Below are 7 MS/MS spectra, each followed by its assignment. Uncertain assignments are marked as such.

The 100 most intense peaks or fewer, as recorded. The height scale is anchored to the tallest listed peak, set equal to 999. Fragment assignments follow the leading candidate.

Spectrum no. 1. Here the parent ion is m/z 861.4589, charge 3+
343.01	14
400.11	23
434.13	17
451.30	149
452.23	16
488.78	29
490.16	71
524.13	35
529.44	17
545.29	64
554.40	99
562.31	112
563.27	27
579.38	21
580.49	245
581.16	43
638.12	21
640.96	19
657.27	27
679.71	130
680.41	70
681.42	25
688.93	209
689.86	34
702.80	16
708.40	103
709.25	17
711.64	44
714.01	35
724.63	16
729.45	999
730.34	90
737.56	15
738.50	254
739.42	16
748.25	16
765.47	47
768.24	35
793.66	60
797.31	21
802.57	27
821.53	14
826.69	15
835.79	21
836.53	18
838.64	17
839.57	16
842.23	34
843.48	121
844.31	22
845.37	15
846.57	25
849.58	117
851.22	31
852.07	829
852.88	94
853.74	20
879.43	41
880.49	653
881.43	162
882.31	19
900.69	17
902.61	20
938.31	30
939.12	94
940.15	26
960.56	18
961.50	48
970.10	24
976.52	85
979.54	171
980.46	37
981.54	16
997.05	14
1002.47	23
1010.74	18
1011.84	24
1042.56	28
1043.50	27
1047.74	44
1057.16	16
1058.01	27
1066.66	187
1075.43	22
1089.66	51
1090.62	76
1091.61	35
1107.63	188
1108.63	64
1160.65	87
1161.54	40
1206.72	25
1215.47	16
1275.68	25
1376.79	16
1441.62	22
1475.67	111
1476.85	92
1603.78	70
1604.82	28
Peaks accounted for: 451.30 (y1 +K[TMTpro]), 580.49 (y2 +E), 708.40 (y3 +Q), 765.47 (y4 +G), 880.49 (y5 +N[Deamidated]), 979.54 (y6 +V), 1107.63 (y7 +Q), 554.40 (y7^2), 1206.72 (y8 +V), 562.31 (b2 +[TMTpro]-EQ), 976.52 (b6), 1160.65 (b8 +AI), 1275.68 (b9 +D), 688.93 (b10^2 +T), 1475.67 (b11 +V), 1603.78 (b12 +Q), 802.57 (b12^2), 852.07 (b13^2 +V), 1066.66 (b17^2), 961.50 (y6-18), 1089.66 (y7-18), 1090.62 (y7-17), 545.29 (b2-17), 679.71 (b10-18^2), 729.45 (b11-18^2), 738.50 (b11^2 or b4-18), 452.23 (y1+i), 563.27 (b2+i), 709.25 (y3+i), 881.43 (y5+i), 980.46 (y6+i), 1091.61 (y7-17+i), 1108.63 (y7+i), 1161.54 (b8+i), 1476.85 (b11+i), 1604.82 (b12+i)
Matches:
  [TMTpro]-EQPPGYAIDTVQVN[Deamidated]GQEK[TMTpro]: 98%
Molecular formula: C101[13C]14H182N24[15N]4O38; Precursor neutral mass: 2581.355 Da

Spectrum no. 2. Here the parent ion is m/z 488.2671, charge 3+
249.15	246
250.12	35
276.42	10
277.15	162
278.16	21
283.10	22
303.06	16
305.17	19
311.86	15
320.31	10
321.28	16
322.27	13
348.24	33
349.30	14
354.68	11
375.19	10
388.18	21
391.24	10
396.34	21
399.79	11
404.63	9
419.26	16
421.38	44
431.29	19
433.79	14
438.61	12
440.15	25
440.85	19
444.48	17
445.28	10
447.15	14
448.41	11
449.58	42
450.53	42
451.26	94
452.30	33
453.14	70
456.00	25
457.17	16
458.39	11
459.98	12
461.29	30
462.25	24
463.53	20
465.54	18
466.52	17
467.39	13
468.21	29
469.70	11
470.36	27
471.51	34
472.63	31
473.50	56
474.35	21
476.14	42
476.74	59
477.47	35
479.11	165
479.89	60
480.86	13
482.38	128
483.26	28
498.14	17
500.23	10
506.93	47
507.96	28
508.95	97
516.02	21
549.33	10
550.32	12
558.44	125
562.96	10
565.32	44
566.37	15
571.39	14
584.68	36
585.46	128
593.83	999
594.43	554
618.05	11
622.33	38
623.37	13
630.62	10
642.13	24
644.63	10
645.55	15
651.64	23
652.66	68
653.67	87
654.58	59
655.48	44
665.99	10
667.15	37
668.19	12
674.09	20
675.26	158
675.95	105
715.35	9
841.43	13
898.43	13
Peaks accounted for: 451.26 (y1 +K[TMTpro]), 565.32 (y2 +N), 622.33 (y3 +G), 508.95 (y6^2 +HQE), 558.44 (y7^2 +V), 593.83 (y8^2 +A), 675.26 (y9^2 +Y), 277.15 (b2 +LY), 348.24 (b3 +A), 421.38 (b7^2), 249.15 (a2), 482.38 (precursor-18^3), 452.30 (y1+i), 566.37 (y2+i), 623.37 (y3+i)
Matches:
  LYAVHQEGNK[TMTpro]: 99%
Molecular formula: C59[13C]7H104N16[15N]2O19; Precursor neutral mass: 1461.779 Da

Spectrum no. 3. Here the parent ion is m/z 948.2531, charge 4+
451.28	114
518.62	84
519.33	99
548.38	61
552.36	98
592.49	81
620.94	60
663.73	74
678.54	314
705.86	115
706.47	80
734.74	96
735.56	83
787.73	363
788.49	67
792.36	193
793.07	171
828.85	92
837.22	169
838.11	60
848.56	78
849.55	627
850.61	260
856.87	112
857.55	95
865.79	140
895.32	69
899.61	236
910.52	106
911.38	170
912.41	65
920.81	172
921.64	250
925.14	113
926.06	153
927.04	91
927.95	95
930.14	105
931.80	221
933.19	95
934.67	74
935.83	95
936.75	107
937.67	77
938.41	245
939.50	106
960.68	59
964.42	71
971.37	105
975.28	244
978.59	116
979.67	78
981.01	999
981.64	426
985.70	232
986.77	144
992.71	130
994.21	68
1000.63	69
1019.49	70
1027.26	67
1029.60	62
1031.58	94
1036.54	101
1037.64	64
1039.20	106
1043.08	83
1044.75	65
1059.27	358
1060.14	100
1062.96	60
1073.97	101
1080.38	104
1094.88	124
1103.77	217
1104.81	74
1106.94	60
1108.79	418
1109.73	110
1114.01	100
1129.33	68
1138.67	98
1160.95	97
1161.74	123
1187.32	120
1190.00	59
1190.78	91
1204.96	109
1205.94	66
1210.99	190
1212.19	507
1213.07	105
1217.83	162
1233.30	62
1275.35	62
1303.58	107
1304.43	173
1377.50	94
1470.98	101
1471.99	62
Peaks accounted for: 451.28 (y1 +K[TMTpro]), 552.36 (y2 +T), 849.55 (y5 +PSI), 978.59 (y6 +E), 787.73 (y8^2 +YK[TMTpro]), 837.22 (y9^2 +V), 1039.20 (y12^2 +QEF), 1103.77 (y13^2 +E), 1217.83 (y15^2 +LD), 1275.35 (y16^2 +D), 1303.58 (y17^2 +G), 1377.50 (y18^2 +F), 964.42 (y19^3 +H), 899.61 (b6), 1036.54 (b7 +H), 592.49 (b8^2 +F), 620.94 (b9^2 +G), 678.54 (b10^2 +D), 792.36 (b12^2 +LD), 856.87 (b13^2 +E), 920.81 (b14^2 +Q), 985.70 (b15^2 +E), 1059.27 (b16^2 +F), 1108.79 (b17^2 +V), 1190.00 (b18^2 +Y), 1470.98 (b20^2 +K[TMTpro]E), 981.01 (b20^3), 960.68 (y6-18), 850.61 (y5+i), 979.67 (y6+i), 1037.64 (b7+i)
Matches:
  [TMTpro]-VGFYGAHFGDLDEQEFVYK[TMTpro]EPSITK[TMTpro] picked at isotope +1: 85%
Molecular formula: C158[13C]21H265N33[15N]6O50; Precursor neutral mass: 3788.983 Da (M+1 peak)

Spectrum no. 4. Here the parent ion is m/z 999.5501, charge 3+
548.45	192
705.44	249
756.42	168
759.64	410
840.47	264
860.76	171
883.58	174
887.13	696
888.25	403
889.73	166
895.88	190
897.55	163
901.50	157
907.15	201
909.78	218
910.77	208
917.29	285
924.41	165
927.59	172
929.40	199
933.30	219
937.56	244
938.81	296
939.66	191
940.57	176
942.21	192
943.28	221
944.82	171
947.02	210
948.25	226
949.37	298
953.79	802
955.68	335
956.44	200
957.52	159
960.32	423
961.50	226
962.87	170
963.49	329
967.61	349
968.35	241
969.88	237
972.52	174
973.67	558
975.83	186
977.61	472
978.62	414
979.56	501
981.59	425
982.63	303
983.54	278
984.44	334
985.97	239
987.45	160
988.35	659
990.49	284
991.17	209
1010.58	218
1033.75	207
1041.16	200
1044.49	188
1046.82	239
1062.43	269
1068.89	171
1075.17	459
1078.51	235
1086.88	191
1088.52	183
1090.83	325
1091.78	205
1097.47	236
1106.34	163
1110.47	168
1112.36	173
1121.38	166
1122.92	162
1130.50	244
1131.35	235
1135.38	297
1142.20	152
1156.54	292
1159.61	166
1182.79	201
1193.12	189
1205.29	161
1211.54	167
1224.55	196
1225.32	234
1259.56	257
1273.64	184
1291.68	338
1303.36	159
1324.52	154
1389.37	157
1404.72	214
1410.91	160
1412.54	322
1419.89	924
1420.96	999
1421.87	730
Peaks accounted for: 548.45 (y2 +PK[TMTpro]), 988.35 (y7), 1291.68 (y10 +SQ[Deamidated]S), 759.64 (y12^2 +IN), 953.79 (y16^2), 1010.58 (y17^2 +L), 1303.36 (y22^2), 977.61 (b6), 1225.32 (b21^2), 1159.61 (b8-18), 1273.64 (b22^2 or y10-18)
Matches:
  [TMTpro]-SEITNQLSVSDINSQ[Deamidated]SVGGARPK[TMTpro]: 25%
  [TMTpro]-SEITNQLSVSDIN[Deamidated]SQSVGGARPK[TMTpro]: 25%
  [TMTpro]-SEITNQLSVSDINSQSVGGARPK[TMTpro] picked at isotope +1: 20%
  [TMTpro]-SEITN[Deamidated]QLSVSDINSQSVGGARPK[TMTpro]: 10%
Precursor neutral mass: 2995.628 Da

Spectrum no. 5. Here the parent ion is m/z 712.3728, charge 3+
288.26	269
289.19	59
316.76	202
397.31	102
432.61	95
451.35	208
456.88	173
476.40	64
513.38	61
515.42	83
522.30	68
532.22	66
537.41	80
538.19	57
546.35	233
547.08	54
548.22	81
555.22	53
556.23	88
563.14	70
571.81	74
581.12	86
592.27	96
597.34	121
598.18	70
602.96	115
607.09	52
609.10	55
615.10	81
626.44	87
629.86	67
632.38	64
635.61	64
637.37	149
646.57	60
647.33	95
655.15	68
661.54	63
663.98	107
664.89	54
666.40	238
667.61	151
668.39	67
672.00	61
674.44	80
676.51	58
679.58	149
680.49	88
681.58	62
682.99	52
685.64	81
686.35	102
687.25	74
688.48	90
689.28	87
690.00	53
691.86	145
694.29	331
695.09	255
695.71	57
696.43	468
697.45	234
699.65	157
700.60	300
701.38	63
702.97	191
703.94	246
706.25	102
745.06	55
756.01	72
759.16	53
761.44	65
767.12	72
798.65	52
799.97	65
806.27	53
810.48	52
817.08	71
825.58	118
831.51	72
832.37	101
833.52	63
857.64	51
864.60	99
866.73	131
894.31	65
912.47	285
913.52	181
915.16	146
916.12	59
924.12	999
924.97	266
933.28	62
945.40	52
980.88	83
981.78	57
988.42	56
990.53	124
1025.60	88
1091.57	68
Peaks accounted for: 288.26 (y2 +IR), 597.34 (y5 +GHD), 825.58 (y7 +LD), 912.47 (y8 +S), 456.88 (y8^2), 1025.60 (y9 +I), 592.27 (y11^2 +GT), 696.43 (b3 +[TMTpro]-LYD), 864.60 (b5 +PA), 866.73 (b14^2), 924.12 (b15^2 +D), 980.88 (b16^2 +I), 522.30 (y4-18), 694.29 (y6-18), 990.53 (b7-18), 915.16 (b15-18^2), 706.25 (precursor-18^3), 697.45 (b3+i), 913.52 (y8+i)
Matches:
  [TMTpro]-LYDPASGTISLDGHDIR picked at isotope +1: 99%
Molecular formula: C87[13C]7H149N23[15N]2O31; Precursor neutral mass: 2134.097 Da (M+1 peak)

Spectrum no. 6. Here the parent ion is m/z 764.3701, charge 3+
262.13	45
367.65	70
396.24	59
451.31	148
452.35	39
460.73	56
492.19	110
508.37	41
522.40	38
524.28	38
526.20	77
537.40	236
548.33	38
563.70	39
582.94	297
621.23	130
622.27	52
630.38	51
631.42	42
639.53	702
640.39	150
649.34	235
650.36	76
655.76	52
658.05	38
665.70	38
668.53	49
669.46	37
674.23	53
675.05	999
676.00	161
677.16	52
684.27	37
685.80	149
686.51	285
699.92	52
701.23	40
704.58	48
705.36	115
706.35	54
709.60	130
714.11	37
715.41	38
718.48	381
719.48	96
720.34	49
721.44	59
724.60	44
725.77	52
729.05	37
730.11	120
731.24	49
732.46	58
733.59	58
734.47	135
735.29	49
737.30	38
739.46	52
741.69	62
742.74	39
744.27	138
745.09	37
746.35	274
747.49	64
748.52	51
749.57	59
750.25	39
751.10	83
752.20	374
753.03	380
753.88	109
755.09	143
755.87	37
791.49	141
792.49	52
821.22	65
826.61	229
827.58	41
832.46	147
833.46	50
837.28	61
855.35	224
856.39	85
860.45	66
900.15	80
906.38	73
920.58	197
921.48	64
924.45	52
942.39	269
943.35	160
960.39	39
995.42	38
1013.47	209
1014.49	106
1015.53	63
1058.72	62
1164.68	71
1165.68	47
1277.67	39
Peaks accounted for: 262.13 (y2 +SR), 492.19 (y4 +DD), 621.23 (y5 +E), 855.35 (y7 +SF), 942.39 (y8 +S), 1013.47 (y9 +A), 1164.68 (b7), 582.94 (b7^2), 1277.67 (b8 +I), 639.53 (b8^2), 675.05 (b9^2 +A), 718.48 (b10^2 +S), 900.15 (b13^2 +SFE), 920.58 (y16-18^2), 709.60 (b10-18^2), 753.03 (b11-18^2), 826.61 (b12-18^2), 734.47 (a4), 622.27 (y5+i), 856.39 (y7+i), 943.35 (y8+i), 1014.49 (y9+i), 1165.68 (b7+i)
Matches:
  [TMTpro]-QEISEC[Carbamidomethyl]LIASSFEDDSR picked at isotope +1: 99%
Molecular formula: C89[13C]7H153N23[15N]2O37S; Precursor neutral mass: 2290.088 Da (M+1 peak)

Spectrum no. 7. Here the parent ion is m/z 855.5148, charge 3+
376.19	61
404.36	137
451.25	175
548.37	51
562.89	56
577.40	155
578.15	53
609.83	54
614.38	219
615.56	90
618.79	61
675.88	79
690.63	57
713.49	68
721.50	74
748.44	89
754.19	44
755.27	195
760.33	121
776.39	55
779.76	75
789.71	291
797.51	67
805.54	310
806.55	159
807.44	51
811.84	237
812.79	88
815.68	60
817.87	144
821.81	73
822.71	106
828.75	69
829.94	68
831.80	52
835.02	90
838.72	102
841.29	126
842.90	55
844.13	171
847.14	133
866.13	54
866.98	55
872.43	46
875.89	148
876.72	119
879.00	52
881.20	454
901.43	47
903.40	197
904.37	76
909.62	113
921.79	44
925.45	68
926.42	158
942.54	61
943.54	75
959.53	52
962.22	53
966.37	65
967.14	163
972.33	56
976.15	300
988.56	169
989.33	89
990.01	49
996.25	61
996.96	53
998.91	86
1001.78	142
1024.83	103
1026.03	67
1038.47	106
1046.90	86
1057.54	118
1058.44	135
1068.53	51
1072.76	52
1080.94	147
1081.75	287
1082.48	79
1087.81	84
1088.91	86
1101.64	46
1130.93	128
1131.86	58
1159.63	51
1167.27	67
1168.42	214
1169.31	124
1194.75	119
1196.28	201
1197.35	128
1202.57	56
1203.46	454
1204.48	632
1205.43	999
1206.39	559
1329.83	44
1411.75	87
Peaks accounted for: 451.25 (y1 +K[TMTpro]), 614.38 (y2 +Y), 713.49 (y3 +V), 943.54 (y5 +Q[Deamidated]T), 1411.75 (y9), 996.25 (y11^2 +FK[TMTpro]), 1024.83 (y12^2 +G), 404.36 (b1 +[TMTpro]-V), 721.50 (b4 +IGF), 577.40 (b5^2 +K[TMTpro]), 690.63 (b7^2 +PE), 755.27 (b8^2 +E), 811.84 (b9^2 +I), 875.89 (b10^2 +Q[Deamidated]), 976.15 (b12^2 +TV), 1057.54 (b13^2 +Y), 797.51 (y4-17), 925.45 (y5-18), 967.14 (b12-18^2), 376.19 (a1), 926.42 (b11^2 or y5-17), 615.56 (y2+i)
Matches:
  [TMTpro]-VIGFK[TMTpro]PEEIQ[Deamidated]TVYK[TMTpro]: 75%
Precursor neutral mass: 2563.523 Da

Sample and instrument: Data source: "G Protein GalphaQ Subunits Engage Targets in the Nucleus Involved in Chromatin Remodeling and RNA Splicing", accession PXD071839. Species: Homo sapiens. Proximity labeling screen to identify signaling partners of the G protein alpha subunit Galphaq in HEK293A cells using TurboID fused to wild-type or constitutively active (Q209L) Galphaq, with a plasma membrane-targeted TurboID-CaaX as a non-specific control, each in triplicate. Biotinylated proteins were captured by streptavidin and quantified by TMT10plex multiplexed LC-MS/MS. The proteins underwent trypsin digestion. Note that the data were acquired on Orbitrap Fusion with CID fragmentation. Fragment masses are of low resolution, good to about 0.5 m/z.